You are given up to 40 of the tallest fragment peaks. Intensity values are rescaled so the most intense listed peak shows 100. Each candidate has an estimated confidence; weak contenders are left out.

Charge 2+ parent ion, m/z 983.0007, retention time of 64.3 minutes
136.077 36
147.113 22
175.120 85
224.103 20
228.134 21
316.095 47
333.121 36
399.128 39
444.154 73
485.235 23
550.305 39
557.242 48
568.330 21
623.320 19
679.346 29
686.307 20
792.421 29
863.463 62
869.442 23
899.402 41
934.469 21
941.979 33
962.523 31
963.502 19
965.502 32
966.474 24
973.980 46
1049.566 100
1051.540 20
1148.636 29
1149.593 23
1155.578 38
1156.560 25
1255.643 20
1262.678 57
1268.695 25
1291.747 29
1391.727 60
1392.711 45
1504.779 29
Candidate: [Carbamidomethyl]-QM[Oxidation]QLENVSVALEFLDR - 0.60
Assigned peaks:
ion	m/z
y1	175.120
b2-NH3	316.095
b2	333.121
b3-NH3	444.154
internal QLEN	485.235
y4	550.305
b4-NH3	557.242
y11-NH3++	623.320
y5	679.346
y6	792.421
y7	863.463
b7-NH3	899.402
y8	962.523
prec-H2O++	973.980
y9	1049.566
y10	1148.636
y11	1262.678
y12	1391.727
y13	1504.779

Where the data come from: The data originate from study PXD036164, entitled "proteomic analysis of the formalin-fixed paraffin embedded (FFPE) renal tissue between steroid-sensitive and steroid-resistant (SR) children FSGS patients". Sample organism: Homo sapiens. Sample conditions: material: kidney biopsy, formalin-fixed paraffin-embedded; clinical group: focal segmental glomerulosclerosis (children). Enzyme used for proteolysis: trypsin. For these measurements the instrument was Q Exactive HF and fragmentation was done by HCD.